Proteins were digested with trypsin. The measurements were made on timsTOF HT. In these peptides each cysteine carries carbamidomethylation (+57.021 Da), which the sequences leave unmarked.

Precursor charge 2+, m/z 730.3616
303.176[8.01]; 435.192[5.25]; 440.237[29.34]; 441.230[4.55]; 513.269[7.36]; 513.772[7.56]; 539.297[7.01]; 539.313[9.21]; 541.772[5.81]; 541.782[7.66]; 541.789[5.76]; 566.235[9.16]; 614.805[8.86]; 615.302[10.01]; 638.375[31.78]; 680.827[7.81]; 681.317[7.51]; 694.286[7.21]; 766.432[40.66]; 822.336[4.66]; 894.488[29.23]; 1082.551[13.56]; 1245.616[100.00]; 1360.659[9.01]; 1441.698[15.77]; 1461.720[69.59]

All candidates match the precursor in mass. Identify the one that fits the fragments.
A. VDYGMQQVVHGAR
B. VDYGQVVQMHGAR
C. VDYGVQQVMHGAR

Chosen: A (VDYGMQQVVHGAR).

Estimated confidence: 99%
Ions assigned:
mz,ion
1245.616,y11
766.432,y7
638.375,y6
440.237,y4
894.488,y8
1082.551,y10
615.302,y11-NH3²⁺ M+1
566.235,b5
1360.659,y12
614.805,y11-NH3²⁺
303.176,y3
680.827,y12²⁺
541.782,y10²⁺
513.772,y9²⁺ M+1
513.269,y9²⁺
694.286,b6
539.297,y5
435.192,b4
822.336,b7